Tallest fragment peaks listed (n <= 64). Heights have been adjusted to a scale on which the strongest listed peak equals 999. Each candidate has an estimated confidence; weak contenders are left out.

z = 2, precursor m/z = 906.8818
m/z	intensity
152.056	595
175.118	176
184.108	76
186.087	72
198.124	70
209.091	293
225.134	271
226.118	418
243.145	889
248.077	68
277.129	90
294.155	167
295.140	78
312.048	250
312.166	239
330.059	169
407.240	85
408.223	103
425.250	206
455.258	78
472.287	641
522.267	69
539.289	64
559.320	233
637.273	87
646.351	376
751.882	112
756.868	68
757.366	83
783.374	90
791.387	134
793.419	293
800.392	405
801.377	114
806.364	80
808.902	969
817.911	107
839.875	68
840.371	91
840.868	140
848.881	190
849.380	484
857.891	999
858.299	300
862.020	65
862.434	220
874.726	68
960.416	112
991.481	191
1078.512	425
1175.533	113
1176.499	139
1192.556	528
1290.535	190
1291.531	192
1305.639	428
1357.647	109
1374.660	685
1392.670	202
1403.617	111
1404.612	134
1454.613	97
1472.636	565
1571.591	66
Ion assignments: 175.12 = y1 +R, 472.29 = y4 +PSL, 559.32 = y5 +S, 646.35 = y6 +S, 793.42 = y7 +F, 960.42 = y8 +S[+79.9663], 1176.50 = y10 +SE, 1290.54 = y11 +N, 1403.62 = y12 +I, 243.15 = b2 +NK, 637.27 = b5 +S[+79.9663]IN, 455.26 = y4-NH3, 862.43 = y8-H3PO4, 991.48 = y9-H3PO4, 1078.51 = y10-H3PO4, 1192.56 = y11-H3PO4, 1305.64 = y12-H3PO4, 1472.64 = y13-H3PO4, 225.13 = b2-H2O, 226.12 = b2-NH3, 312.17 = b3-H3PO4, 425.25 = b4-H3PO4, 539.29 = b5-H3PO4, 857.89 = parent-H3PO4²⁺, 1291.53 = y11 M+1, 1404.61 = y12 M+1
Likeliest peptide: NKS[+79.9663]INSES[+79.9663]FSSPSLR
Est. probability: 99%
Chemical formula: C69H115N21O32P2
Calculated monoisotopic mass: 1811.7492 Da
Mass error: -0.1 ppm
Neutral mass: 1811.749 Da

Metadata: Species in the dataset: Saccharomyces cerevisiae and Homo sapiens. Sample conditions: extract: phosphopeptides (Fe(III)-IMAC enrichment). These spectra were measured on Orbitrap Fusion Lumos.